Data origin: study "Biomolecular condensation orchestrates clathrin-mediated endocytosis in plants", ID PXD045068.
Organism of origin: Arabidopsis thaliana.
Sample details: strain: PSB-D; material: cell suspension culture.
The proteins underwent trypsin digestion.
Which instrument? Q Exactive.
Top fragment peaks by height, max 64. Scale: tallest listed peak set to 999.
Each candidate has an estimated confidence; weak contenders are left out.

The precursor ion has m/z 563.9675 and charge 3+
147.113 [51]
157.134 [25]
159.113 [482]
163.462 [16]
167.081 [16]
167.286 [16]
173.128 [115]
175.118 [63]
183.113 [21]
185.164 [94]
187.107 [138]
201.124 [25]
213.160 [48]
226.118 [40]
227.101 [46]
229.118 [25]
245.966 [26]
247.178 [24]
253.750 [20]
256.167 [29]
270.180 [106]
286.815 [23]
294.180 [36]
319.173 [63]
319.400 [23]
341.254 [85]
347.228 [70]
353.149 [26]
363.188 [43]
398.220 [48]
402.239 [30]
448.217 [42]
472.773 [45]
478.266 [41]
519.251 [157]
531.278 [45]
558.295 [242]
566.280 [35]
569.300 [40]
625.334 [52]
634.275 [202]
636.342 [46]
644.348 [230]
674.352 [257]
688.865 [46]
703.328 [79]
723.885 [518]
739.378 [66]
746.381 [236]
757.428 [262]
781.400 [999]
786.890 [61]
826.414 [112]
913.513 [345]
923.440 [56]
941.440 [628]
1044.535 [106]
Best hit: KDVFRPSLLDAESGR
ID confidence: secure, 99%
Modifications: none
Precursor error: -2.3 ppm
Intensity explained: 43%
Neutral mass: 1688.881 Da
Peak identities: [(173.128, "SL-CO internal"), (175.118, "y1"), (183.113, "SL-H2O internal"), (201.124, "SL internal"), (226.118, "b2-H2O"), (227.101, "b2-NH3"), (229.118, "LD internal"), (319.173, "y3"), (448.217, "y4"), (519.251, "y5"), (558.295, "prec-NH3+++"), (634.275, "y6"), (674.352, "y12++"), (723.885, "y13++"), (781.400, "y14++"), (1044.535, "y10")]